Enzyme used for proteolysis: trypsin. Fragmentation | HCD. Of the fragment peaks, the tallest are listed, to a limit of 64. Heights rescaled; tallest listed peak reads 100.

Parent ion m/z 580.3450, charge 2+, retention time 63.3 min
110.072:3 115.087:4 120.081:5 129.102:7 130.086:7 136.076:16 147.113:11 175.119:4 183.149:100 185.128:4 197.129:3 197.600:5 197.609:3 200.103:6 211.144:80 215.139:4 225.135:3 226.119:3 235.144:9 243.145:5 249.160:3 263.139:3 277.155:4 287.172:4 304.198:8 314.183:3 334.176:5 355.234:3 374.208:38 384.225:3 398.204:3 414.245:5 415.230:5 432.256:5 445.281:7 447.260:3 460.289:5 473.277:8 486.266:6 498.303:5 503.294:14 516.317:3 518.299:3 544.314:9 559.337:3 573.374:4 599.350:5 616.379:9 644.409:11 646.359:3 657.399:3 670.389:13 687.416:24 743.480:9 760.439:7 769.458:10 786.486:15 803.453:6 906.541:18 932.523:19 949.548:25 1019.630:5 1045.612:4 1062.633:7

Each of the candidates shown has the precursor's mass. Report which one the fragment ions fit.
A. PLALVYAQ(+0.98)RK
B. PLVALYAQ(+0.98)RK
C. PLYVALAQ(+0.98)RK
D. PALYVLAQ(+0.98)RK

C, PLYVALAQ(+0.98)RK. Matched fragment ions of the b and y series: 7 for A, 7 for B, 13 for C and 7 for D.

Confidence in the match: probable, 90%
Competing matches: PLYVALAQR(+0.98)K (unlikely, 10%)
Peak identities for the leading candidate: 147.11 (y1+), 432.26 (y3+), 503.29 (y4+), 616.38 (y5+), 687.42 (y6+), 786.49 (y7+), 949.55 (y8+), 1062.63 (y9+), 211.14 (b2+), 374.21 (b3+), 473.28 (b4+), 544.31 (b5+), 657.40 (b6+), 129.10 (y1-H2O+), 130.09 (y1-NH3+), 414.25 (y3-H2O+), 415.23 (y3-NH3+), 486.27 (y4-NH3+), 599.35 (y5-NH3+), 670.39 (y6-NH3+), 769.46 (y7-NH3+), 932.52 (y8-NH3+), 1045.61 (y9-NH3+), 183.15 (a2+), 445.28 (a4+), 516.32 (a5+), 185.13 (internal AL), 235.14 (internal YV-CO), 249.16 (internal LY-CO), 263.14 (internal YV), 277.16 (internal LY), 334.18 (internal YVA), 355.23 (internal VALA), 447.26 (internal LYVA), 136.08 (imm Y)